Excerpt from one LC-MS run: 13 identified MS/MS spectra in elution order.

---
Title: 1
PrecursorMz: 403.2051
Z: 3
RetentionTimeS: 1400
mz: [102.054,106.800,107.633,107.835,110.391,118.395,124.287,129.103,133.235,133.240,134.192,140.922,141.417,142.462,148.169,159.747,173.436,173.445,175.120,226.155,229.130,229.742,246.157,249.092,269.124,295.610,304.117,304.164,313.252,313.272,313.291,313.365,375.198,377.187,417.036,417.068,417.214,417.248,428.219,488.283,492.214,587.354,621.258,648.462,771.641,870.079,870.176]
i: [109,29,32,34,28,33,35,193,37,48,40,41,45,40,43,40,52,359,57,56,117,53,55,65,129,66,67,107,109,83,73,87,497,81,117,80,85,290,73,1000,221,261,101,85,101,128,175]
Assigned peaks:
246.157	y2
375.198	y3
488.283	y4
587.354	y5
377.187	b3
492.214	b4
621.258	b5
229.130	y2-NH3
428.219	b4-CH4SO
249.092	internal TM(+15.99)
102.054	immonium E
Possible sequences:
- KTM(+15.99)DEVIERA (0.99)
Mass error: +1.7 ppm | Backbone bonds with an ion: 6 of 9

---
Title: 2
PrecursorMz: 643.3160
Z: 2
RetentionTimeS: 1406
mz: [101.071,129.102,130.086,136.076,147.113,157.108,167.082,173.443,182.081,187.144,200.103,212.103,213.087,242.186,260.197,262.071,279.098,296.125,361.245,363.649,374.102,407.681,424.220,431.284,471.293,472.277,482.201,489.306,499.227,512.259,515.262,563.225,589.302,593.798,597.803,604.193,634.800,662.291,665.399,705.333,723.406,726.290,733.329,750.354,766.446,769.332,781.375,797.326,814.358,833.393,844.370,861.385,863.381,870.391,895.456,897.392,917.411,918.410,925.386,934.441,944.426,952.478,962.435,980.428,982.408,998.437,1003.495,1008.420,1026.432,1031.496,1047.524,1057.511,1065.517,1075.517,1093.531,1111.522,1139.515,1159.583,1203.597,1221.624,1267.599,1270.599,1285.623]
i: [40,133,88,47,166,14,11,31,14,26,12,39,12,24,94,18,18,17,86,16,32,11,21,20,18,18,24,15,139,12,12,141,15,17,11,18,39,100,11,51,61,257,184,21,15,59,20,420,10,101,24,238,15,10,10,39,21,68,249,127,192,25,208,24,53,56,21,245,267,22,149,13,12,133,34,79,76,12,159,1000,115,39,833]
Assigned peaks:
147.113	y1
260.197	y2
361.245	y3
489.306	y4
723.406	y6
895.456	y8
563.225	b5
726.290	b6
363.649	b6++
797.326	b7
925.386	b8
1026.432	b9
1139.515	b10
129.102	y1-H2O
130.086	y1-NH3
242.186	y2-H2O
471.293	y4-H2O
472.277	y4-NH3
1065.517	y10-CH4SO
499.227	b5-CH4SO
662.291	b6-CH4SO
733.329	b7-CH4SO
861.385	b8-CH4SO
962.435	b9-CH4SO
1008.420	b9-H2O
1075.517	b10-CH4SO
769.332	a7
897.392	a8
998.437	a9
1111.522	a10
634.800	prec-NH3++
1285.623	prec
101.071	immonium Q
136.076	immonium Y
Possible sequences:
- RSM(+15.99)GDYAQTLK (0.99)
Mass error: +3.3 ppm | Backbone bonds with an ion: 7 of 10
Probably mixed in: EDM(+15.99)ETKIKNY, charge 2, m/z 643.80; its peaks: y1 182.081, y2 296.125, y3 424.220, y5 665.399, y6 766.446, b7 863.381

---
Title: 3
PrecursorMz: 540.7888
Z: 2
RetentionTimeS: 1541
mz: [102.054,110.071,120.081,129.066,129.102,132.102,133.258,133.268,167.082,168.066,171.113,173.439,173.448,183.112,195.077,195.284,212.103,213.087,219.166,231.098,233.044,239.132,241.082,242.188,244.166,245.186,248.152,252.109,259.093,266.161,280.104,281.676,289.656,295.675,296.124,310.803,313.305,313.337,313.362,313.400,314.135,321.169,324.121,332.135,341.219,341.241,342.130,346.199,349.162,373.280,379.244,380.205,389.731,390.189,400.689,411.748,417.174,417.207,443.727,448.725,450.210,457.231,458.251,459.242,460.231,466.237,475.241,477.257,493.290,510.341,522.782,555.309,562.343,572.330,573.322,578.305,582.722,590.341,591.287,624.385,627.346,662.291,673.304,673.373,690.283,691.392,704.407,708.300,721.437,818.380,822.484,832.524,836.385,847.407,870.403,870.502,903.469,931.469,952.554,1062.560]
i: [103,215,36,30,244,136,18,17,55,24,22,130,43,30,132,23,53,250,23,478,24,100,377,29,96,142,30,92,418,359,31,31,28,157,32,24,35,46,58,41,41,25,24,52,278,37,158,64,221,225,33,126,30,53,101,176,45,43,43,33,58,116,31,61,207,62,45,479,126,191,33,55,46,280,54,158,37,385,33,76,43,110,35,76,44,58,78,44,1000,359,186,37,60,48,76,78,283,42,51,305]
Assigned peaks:
132.102	y1
245.186	y2
373.280	y3
510.341	y4
624.385	y5
721.437	y6
822.484	y7
411.748	y7++
259.093	b2
708.300	b6
836.385	b7
475.241	b8++
704.407	y6-NH3
241.082	b2-H2O
342.130	b3-H2O
690.283	b6-H2O
818.380	b7-H2O
931.469	b8-H2O
466.237	b8-H2O++
102.054	a1
231.098	a2
349.162	internal PNH
379.244	internal HKL
380.205	internal NHK
450.210	internal TPNH
477.257	internal PNHK
493.290	internal NHKL
590.341	internal PNHKL
110.071	immonium H
Possible sequences:
- EETPNHKLL (0.99)
Mass error: +1.8 ppm | Backbone bonds with an ion: 7 of 8

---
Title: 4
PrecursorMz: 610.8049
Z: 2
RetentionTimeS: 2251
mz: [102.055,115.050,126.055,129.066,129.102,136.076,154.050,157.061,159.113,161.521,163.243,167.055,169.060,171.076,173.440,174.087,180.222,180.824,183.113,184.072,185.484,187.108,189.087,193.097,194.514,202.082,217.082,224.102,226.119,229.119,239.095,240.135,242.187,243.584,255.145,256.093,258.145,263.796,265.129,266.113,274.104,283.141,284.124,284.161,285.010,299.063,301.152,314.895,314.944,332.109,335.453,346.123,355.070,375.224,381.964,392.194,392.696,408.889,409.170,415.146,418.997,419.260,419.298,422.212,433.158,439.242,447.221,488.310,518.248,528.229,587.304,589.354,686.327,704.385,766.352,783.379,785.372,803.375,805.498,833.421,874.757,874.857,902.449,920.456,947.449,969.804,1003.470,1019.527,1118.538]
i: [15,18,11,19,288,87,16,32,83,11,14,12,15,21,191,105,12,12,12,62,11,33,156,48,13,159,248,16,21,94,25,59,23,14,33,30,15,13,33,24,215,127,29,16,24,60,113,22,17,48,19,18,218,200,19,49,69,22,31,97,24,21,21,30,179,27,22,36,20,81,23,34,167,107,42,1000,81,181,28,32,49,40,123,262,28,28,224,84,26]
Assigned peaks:
375.224	y3
488.310	y4
589.354	y5
704.385	y6
833.421	y7
920.456	y8
1019.527	y9
202.082	b2
301.152	b3
229.119	y2-H2O
902.449	y8-H2O
184.072	b2-H2O
283.141	b3-H2O
284.124	b3-NH3
174.087	a2
332.109	internal SED
346.123	internal EDT
433.158	internal SEDT
102.055	immonium E
Possible sequences:
- NSVSEDTIKEV (0.99)
Mass error: +1.7 ppm | Backbone bonds with an ion: 7 of 10
Probably mixed in: SEGYPGQRYY, charge 2, m/z 610.27; its peaks: b2 217.082, b3 274.104, y5 686.327, y6 783.379, y8 1003.470

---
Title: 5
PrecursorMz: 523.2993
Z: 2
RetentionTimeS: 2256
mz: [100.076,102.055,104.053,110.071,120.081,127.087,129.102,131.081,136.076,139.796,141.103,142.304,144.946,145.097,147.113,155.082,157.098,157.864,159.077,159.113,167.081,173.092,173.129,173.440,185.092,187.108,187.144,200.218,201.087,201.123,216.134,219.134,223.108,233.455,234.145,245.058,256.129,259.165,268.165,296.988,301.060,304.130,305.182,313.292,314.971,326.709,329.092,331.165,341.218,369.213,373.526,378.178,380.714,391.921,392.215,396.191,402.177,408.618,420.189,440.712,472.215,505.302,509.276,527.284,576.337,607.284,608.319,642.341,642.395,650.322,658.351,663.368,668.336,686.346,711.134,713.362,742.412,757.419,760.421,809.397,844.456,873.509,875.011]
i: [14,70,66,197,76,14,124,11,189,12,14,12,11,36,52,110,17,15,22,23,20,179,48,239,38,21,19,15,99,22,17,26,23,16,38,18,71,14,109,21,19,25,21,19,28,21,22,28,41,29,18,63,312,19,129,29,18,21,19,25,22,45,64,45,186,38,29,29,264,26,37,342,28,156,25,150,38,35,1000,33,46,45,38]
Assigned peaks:
147.113	y1
234.145	y2
305.182	y3
392.215	y4
505.302	y5
576.337	y6
663.368	y7
760.421	y8
380.714	y8++
873.509	y9
173.092	b2
129.102	y1-H2O
216.134	y2-H2O
742.412	y8-H2O
155.082	b2-H2O
268.165	b3-H2O
145.097	a2
131.081	internal SA-CO
157.098	internal PS-CO
159.077	internal SA
167.081	internal PS-H2O
173.129	internal LS-CO
185.092	internal PS
201.123	internal LS
256.129	internal PSA
369.213	internal LPSA
527.284	internal PSALSA
Possible sequences:
- ATLPSALSASK (0.99)
Mass error: +2.4 ppm | Backbone bonds with an ion: 9 of 10

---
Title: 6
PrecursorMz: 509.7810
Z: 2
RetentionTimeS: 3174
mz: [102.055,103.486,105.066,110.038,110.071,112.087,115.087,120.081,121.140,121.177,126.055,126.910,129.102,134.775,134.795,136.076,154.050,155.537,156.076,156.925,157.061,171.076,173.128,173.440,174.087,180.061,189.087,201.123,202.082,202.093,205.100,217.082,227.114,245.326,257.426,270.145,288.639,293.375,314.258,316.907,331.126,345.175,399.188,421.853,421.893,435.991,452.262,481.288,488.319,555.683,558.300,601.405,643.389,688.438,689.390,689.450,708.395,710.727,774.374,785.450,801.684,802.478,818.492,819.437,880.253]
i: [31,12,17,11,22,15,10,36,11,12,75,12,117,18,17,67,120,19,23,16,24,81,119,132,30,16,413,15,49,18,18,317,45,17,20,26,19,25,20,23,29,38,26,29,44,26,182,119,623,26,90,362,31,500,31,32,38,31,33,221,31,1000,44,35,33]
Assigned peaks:
488.319	y4
601.405	y5
688.438	y6
802.478	y7
217.082	b2
331.126	b3
774.374	b7
785.450	y7-NH3
189.087	a2
173.128	internal SI-CO
174.087	internal NS-CO
201.123	internal SI
202.082	internal NS
102.055	immonium E
112.087	immonium R-NH3
Possible sequences:
- SENSISRLL (0.99)
Mass error: +1.9 ppm | Backbone bonds with an ion: 5 of 8

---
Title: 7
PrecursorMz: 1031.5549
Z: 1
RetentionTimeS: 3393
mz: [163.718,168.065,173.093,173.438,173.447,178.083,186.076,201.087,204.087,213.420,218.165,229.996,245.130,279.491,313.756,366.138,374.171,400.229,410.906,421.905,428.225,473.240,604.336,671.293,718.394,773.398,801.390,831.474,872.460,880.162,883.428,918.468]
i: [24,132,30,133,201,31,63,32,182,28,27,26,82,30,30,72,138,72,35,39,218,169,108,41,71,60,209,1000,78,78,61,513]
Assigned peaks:
604.336	y5
831.474	y7
201.087	b2
428.225	b4
801.390	b7
883.428	b8-NH3
173.093	a2
400.229	a4
773.398	a7
245.130	internal PF
374.171	internal PFE
473.240	internal PFEV
Possible sequences:
- AEARPFEVL (0.90)
Mass error: +2.8 ppm | Backbone bonds with an ion: 3 of 8

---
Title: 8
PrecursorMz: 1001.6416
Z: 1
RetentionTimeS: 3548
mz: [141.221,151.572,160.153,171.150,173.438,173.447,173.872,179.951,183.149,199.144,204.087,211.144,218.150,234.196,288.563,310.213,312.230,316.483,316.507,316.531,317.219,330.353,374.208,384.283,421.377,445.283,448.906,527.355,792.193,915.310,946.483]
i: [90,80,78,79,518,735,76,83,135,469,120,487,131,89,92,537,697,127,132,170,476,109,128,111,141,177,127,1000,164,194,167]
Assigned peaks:
218.150	y2
317.219	y3
527.355	y5
199.144	b2
312.230	b3
171.150	a2
310.213	internal PLV
374.208	internal LYP
Possible sequences:
- VVLYPLVAK (0.99)
Mass error: +2.2 ppm | Backbone bonds with an ion: 5 of 8

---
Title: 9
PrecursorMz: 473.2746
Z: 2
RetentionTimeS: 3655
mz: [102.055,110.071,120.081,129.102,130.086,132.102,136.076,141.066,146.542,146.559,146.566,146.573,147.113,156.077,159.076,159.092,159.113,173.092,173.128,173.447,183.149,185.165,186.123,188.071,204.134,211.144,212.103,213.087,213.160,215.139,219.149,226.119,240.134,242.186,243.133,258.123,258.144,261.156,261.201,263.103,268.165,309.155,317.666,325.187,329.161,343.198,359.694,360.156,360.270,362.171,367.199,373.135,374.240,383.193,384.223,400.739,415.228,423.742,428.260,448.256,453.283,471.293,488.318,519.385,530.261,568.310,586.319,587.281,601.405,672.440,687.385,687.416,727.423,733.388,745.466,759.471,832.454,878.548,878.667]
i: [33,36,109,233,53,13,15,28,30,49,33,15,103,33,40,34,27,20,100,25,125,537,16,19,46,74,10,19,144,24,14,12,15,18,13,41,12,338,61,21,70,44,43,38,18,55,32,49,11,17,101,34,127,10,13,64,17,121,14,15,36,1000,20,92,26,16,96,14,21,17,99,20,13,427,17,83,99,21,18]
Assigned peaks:
147.113	y1
204.134	y2
261.156	y3
374.240	y4
471.293	y5
586.319	y6
733.388	y7
367.199	y7++
832.454	y8
213.160	b2
129.102	y1-H2O
130.086	y1-NH3
186.123	y2-H2O
568.310	y6-H2O
185.165	a2
183.149	internal PL-CO
211.144	internal PL
213.087	internal DP
263.103	internal FD
268.165	internal PLG
325.187	internal PLGG
360.156	internal FDP
362.171	internal VFD
383.193	internal DPLG
120.081	immonium F
Possible sequences:
- IVFDPLGGK (0.99)
Mass error: +1.6 ppm | Backbone bonds with an ion: 8 of 8

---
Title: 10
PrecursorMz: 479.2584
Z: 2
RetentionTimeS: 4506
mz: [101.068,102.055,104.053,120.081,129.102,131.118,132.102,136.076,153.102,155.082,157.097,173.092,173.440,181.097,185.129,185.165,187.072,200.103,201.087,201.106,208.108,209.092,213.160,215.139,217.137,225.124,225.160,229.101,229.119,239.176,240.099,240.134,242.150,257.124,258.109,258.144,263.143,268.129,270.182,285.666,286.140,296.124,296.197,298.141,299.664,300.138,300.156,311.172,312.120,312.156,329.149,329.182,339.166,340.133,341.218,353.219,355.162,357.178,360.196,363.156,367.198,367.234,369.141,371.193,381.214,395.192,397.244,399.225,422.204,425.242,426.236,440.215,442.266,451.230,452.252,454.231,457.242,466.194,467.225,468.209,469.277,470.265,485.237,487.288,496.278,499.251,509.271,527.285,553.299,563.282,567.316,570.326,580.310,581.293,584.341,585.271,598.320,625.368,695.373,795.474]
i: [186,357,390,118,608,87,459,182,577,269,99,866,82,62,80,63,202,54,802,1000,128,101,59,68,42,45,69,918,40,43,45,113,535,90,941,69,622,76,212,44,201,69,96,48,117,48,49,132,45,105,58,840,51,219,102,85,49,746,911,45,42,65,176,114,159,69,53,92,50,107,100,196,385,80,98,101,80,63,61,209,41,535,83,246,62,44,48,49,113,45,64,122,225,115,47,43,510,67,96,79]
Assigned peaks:
132.102	y1
263.143	y2
360.196	y3
201.087	b2
258.109	b3
357.178	b4
470.265	b5
598.320	b6
695.373	b7
240.099	b3-H2O
339.166	b4-H2O
452.252	b5-H2O
580.310	b6-H2O
581.293	b6-NH3
173.092	a2
329.182	a4
442.266	a5
570.326	a6
268.129	internal EGV-H2O
270.182	internal GVL
286.140	internal EGV
341.218	internal VLQ
399.225	internal EGVL
102.055	immonium E
104.053	immonium M
Possible sequences:
- AEGVLQPMI (0.99)
Mass error: +2.2 ppm | Backbone bonds with an ion: 7 of 8

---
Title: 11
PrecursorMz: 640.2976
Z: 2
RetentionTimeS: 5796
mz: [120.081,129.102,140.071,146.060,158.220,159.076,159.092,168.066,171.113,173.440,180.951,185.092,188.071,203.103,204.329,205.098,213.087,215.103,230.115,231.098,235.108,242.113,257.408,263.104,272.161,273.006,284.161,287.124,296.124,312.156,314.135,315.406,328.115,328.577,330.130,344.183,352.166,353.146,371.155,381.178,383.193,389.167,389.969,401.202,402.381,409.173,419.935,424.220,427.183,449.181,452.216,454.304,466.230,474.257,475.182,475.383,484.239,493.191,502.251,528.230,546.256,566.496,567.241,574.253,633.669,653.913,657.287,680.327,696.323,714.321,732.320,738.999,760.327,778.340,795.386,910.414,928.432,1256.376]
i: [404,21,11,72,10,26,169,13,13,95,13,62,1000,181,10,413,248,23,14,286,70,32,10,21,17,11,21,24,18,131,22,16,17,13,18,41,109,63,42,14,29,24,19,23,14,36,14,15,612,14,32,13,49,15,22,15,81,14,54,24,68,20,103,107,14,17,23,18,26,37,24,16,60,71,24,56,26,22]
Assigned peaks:
205.098	y1
352.166	y2
778.340	y6
231.098	b2
344.183	b3
401.202	b4
502.251	b5
928.432	b9
449.181	y3-H2O
760.327	y6-H2O
213.087	b2-H2O
383.193	b4-H2O
484.239	b5-H2O
696.323	b7-H2O
795.386	b8-H2O
910.414	b9-H2O
203.103	a2
474.257	a5
159.076	internal GT
171.113	internal IG
215.103	internal DV
235.108	internal DF-CO
263.104	internal DF
272.161	internal IGT
296.124	internal TPD-H2O
312.156	internal PDV
314.135	internal TPD
330.130	internal DVD
371.155	internal GTPD
427.183	internal PDVD
574.253	internal PDVDF
120.081	immonium F
159.092	immonium W
Possible sequences:
- TEIGTPDVDFW (0.99)
Mass error: +3.0 ppm | Backbone bonds with an ion: 6 of 10

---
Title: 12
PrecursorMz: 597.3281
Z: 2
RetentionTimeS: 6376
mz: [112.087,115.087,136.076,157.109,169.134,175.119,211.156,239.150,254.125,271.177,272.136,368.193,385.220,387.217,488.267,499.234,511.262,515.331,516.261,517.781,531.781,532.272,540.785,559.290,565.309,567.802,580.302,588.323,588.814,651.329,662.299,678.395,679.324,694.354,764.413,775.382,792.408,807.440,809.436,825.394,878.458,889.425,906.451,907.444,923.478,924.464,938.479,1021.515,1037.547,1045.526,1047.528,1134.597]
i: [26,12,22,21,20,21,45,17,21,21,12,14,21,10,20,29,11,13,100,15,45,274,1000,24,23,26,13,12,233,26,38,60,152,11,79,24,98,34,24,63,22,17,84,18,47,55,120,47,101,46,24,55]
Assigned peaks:
515.331	y4
678.395	y5
807.440	y6
938.479	y7
1037.547	y8
387.217	b3
516.261	b4
679.324	b5
792.408	b6
906.451	b7
531.781	b8++
271.177	y2-NH3
385.220	y3-NH3
239.150	b2-NH3
499.234	b4-NH3
662.299	b5-NH3
775.382	b6-NH3
889.425	b7-NH3
1045.526	b8-NH3
488.267	a4
651.329	a5
764.413	a6
878.458	a7
588.323	prec-H2O++
588.814	prec-NH3++
112.087	immonium R-NH3
136.076	immonium Y
Possible sequences:
- RVMEYINRL (0.99)
Mass error: +2.5 ppm | Backbone bonds with an ion: 8 of 8

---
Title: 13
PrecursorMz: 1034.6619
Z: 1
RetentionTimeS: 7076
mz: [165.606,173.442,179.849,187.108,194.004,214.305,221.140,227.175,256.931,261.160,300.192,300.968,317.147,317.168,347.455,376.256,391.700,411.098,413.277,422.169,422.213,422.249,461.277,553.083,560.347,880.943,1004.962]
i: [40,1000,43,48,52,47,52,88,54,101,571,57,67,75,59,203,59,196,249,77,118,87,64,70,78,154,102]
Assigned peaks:
376.256	y3
187.108	b2
300.192	b3
413.277	b4
560.347	b5
461.277	internal LFVT
Possible sequences:
- SVLLFVTKK (0.99)
Mass error: +1.0 ppm | Backbone bonds with an ion: 5 of 8

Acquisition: Taxonomy: Homo sapiens. No protease digestion was performed before the peptides were measured. MS used: Orbitrap Fusion.